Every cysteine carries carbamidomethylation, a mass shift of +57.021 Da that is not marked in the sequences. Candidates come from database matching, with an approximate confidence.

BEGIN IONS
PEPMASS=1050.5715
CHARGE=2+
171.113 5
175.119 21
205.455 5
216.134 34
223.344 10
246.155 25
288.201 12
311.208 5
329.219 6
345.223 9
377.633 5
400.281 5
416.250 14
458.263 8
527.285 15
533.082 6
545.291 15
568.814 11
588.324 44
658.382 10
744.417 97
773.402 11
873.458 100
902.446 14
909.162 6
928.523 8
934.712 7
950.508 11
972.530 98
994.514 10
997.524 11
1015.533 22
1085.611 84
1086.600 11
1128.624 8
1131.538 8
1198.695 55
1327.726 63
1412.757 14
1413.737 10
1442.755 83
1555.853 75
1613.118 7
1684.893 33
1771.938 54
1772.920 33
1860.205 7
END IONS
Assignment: LSKSELDELLVEGVGWAVR, near certain
Modified residues: none | Chemical formula: C94H154N24O30 | Monoisotopic mass: 2099.1263 Da | Intensity explained: 84% | Protein: tRNA-splicing ligase RtcB (rtcB, A0A060HJR9) | Observed mass: 2099.128 Da | Order taken from the database: L1-S2, G15-W16, A17-V18
Ions assigned: y8 (873.458), y9 (972.530), y7 (744.417), y10 (1085.611), y13 (1442.755), y14 (1555.853), y12 (1327.726), y11 (1198.695), y16 (1771.938), y5 (588.324), internal SK (216.134), y15 (1684.893), b9 (1015.533), y1 (175.119), b5 (545.291), b5-H2O (527.285), b4 (416.250), b8 (902.446), b9-H2O (997.524), y17++ (950.508), b7 (773.402), b13 (1413.737), b6 (658.382), y3 (345.223), internal KSEL (458.263), b10 (1128.624), b3 (329.219), internal AV (171.113), b3-H2O (311.208)

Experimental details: The sample comes from Nitrososphaera viennensis EN76. The peptides come from proteins digested with trypsin. Instrument | Q Exactive Plus. The software merged each recognised isotope cluster into one peak at charge 1.